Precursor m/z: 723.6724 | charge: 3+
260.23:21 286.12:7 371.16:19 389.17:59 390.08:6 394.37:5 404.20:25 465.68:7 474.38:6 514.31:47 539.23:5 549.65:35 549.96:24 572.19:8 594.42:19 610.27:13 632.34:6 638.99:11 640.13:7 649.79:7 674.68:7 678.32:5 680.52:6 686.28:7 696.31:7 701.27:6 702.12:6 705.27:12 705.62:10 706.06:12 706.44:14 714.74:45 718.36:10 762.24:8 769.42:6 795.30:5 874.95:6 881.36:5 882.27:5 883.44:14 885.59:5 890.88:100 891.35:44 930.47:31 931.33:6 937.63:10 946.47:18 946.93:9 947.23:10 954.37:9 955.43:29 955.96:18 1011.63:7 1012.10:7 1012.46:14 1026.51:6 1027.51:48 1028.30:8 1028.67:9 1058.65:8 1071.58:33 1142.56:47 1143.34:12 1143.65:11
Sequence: MKEPEQQAEAPPAKDDAADK
P(correct): 99%
Calculated mass: 2168.0056 Da
Backbone bonds with an ion: 10 of 19
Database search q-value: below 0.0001
Protein: Sec-independent protein translocase protein TatA (AB1Y20_010204, A0AB34K7A9)
Protein's organism: Prymnesium parvum
Fragment matches:
404.20	y4
762.24	y7
930.47	y9
1027.51	y10
514.31	y10++
549.65	y11++
649.79	y13++
890.88	y17++
594.42	y17+++
955.43	y18++
389.17	b3
1071.58	b9
1142.56	b10
572.19	b10++
883.44	b16++
954.37	b18++
1012.46	b19++
371.16	b3-H2O
260.23	b2 or y5++
946.93	y18-NH3++ or y18-H2O++
390.08	b3 isotope
931.33	y9 isotope

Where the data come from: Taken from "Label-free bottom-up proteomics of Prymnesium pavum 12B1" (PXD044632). Derived from Prymnesium parvum. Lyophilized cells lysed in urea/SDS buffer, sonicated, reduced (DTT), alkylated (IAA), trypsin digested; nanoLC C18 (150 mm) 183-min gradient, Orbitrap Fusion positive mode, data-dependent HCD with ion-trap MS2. The sample: strain: 12B1; material: lyophilized cell pellet; extract: tryptic peptides (urea/SDS lysate). Digestion: trypsin. Spectra were recorded on Orbitrap Fusion using CID fragmentation. Fragment tolerance: 0.5 m/z.